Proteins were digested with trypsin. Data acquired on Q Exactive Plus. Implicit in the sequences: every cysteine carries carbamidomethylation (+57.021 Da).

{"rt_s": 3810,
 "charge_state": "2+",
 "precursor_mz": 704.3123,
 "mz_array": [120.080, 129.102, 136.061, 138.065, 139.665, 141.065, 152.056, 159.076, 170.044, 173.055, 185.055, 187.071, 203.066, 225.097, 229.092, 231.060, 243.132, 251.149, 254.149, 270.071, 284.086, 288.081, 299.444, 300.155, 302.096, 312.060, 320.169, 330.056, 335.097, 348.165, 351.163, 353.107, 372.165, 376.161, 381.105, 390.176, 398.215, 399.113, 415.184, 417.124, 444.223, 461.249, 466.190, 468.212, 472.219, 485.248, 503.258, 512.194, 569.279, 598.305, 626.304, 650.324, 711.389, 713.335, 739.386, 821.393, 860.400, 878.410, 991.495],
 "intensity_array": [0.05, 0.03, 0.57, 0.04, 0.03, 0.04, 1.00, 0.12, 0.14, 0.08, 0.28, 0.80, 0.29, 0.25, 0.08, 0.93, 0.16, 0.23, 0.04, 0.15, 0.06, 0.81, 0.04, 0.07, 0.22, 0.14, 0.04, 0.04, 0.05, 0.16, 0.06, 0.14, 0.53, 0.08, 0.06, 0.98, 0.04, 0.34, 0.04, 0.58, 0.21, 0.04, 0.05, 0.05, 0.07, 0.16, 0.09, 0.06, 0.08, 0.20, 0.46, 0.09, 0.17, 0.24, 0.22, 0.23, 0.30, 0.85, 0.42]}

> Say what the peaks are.
mz,ion
390.176,y3
503.258,y4
650.324,y5
821.393,y7
878.410,y8
991.495,y9
231.060,b2
288.081,b3
417.124,b4
372.165,y3-H2O
485.248,y4-H2O
860.400,y8-H2O
270.071,b3-H2O
399.113,b4-H2O
512.194,b5-H2O
203.066,a2
159.076,int. GE-CO
173.055,int. DG
187.071,int. GE
225.097,int. HS
229.092,int. GGN
243.132,int. EL
251.149,int. LH
284.086,int. DGE-H2O
300.155,int. GEL
302.096,int. DGE
376.161,int. GGNF
398.215,int. FLH
415.184,int. DGEL
120.080,immonium F

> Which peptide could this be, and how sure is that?
DDGELGGNFLHSF (confidence 99%)

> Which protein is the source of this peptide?
Single-stranded DNA-binding protein 3 (SSBP3, Q9BWW4), residues 363 to 375.

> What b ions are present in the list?
b2, b3 and b4.